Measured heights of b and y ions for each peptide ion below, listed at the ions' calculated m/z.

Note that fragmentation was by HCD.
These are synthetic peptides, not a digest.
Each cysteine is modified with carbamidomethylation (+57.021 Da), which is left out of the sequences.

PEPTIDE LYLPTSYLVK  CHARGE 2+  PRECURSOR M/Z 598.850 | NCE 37
147.1128 (103) [y1]
246.1812 (103) [y2]
277.1547 (999) [b2]
359.2653 (125) [y3]
390.2387 (22) [b3]
404.2342 (325) [y7++]
460.7762 (11) [y8++]
522.3286 (90) [y4]
609.3607 (144) [y5]
675.3712 (54) [b6]
710.4083 (195) [y6]
807.4611 (771) [y7]
838.4345 (2) [b7]
920.5452 (183) [y8]
1083.6085 (35) [y9]

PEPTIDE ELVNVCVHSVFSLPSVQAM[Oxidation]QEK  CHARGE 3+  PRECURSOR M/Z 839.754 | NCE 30
147.1128 (62) [y1]
243.1339 (377) [b2]
342.2024 (98) [b3]
456.2453 (44) [b4]
517.2527 (673) [y9++]
519.7555 (34) [b9++]
551.2494 (66) [y4]
622.2865 (158) [y5]
686.3399 (87) [b12++]
750.3451 (190) [y6]
849.4135 (112) [y7]
852.4247 (34) [y15++]
936.4455 (163) [y8]
981.9742 (49) [y17++]
1031.5084 (57) [y18++]
1033.4983 (999) [y9]
1057.5240 (42) [b19++]
1088.5299 (116) [y19++]
1121.5533 (89) [b20++]
1137.5721 (86) [b10]
1138.0641 (57) [y20++]
1146.5823 (59) [y10]
1371.6726 (66) [b12]
1380.6827 (65) [y12]
1484.7566 (40) [b13]
1566.7832 (44) [y14]

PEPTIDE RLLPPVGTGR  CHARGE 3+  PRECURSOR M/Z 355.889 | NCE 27
167.0977 (3) [y3++]
175.1190 (24) [y1]
192.1419 (5) [b3++]
195.6084 (1) [y4++]
232.1404 (19) [y2]
240.6683 (140) [b4++]
270.1924 (47) [b2]
289.1947 (16) [b5++]
293.6690 (22) [y6++]
333.1881 (32) [y3]
342.1954 (37) [y7++]
383.2765 (999) [b3]
390.2096 (517) [y4]
480.3293 (62) [b4]
489.2780 (175) [y5]
586.3307 (167) [y6]
676.4504 (5) [b6]
683.3835 (3) [y7]
733.4719 (3) [b7]

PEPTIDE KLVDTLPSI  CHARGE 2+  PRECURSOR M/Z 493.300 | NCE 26
132.1019 (176) [y1]
219.1339 (103) [y2]
242.1863 (20) [b2]
279.1683 (6) [b5++]
316.1867 (999) [y3]
335.7103 (10) [b6++]
341.2547 (63) [b3]
384.2367 (33) [b7++]
427.7527 (24) [b8++]
429.2708 (17) [y4]
456.2816 (47) [b4]
530.3184 (4) [y5]
557.3293 (82) [b5]
645.3454 (5) [y6]
670.4134 (986) [b6]
744.4138 (3) [y7]
767.4662 (28) [b7]
854.4982 (229) [b8]

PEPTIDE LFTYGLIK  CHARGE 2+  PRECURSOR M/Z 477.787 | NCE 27
147.1128 (172) [y1]
260.1969 (79) [y2]
261.1598 (381) [b2]
362.2074 (80) [b3]
421.2445 (60) [y7++]
430.3024 (81) [y4]
694.4134 (999) [y6]
841.4818 (301) [y7]

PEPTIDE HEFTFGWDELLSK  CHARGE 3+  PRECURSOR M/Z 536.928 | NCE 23
147.1128 (84) [y1]
234.1448 (235) [y2]
347.2289 (72) [y3]
414.1772 (66) [b3]
445.7346 (290) [y7++]
453.2007 (137) [b7++]
460.3130 (123) [y4]
474.2453 (182) [y8++]
515.2249 (328) [b4]
589.3555 (199) [y5]
662.2933 (324) [b5]
704.3825 (999) [y6]
719.3148 (745) [b6]
890.4618 (223) [y7]
947.4833 (270) [y8]

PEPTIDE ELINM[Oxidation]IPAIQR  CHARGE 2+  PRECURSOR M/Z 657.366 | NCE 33
175.1190 (49) [y1]
243.1339 (201) [b2]
292.6794 (15) [y5++]
303.1775 (53) [y2]
356.2180 (18) [b3]
416.2616 (24) [y3]
422.7391 (4) [y7++]
470.2609 (19) [b4]
479.7606 (22) [y8++]
487.2987 (35) [y4]
536.3026 (19) [y9++]
584.3515 (999) [y5]
617.2963 (37) [b5]
697.4355 (229) [y6]
844.4709 (96) [y7]
958.5139 (212) [y8]
1071.5979 (37) [y9]

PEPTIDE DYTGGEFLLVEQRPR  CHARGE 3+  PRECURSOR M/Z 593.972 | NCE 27
175.1190 (5) [y1]
272.1717 (7) [y2]
278.6693 (12) [y4++]
279.0975 (140) [b2]
343.1906 (4) [y5++]
380.1452 (40) [b3]
392.7249 (6) [y6++]
437.1667 (2) [b4]
449.2669 (15) [y7++]
494.1881 (2) [b5]
505.8089 (19) [y8++]
556.3314 (16) [y4]
579.3431 (63) [y9++]
643.8644 (34) [y10++]
672.3751 (121) [y11++]
685.3740 (4) [y5]
700.8859 (557) [y12++]
751.4097 (999) [y13++]
784.4424 (2) [y6]
832.9414 (4) [y14++]
897.5265 (3) [y7]

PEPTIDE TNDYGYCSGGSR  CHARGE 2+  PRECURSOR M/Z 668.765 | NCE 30
175.1190 (35) [y1]
216.0979 (275) [b2]
262.1510 (23) [y2]
319.1725 (37) [y3]
331.1248 (450) [b3]
376.1939 (98) [y4]
463.2259 (170) [y5]
494.1881 (10) [b4]
503.7060 (31) [y9++]
551.2096 (23) [b5]
623.2566 (419) [y6]
714.2729 (8) [b6]
786.3199 (278) [y7]
843.3414 (999) [y8]
1006.4047 (454) [y9]
1121.4316 (461) [y10]
1235.4746 (11) [y11]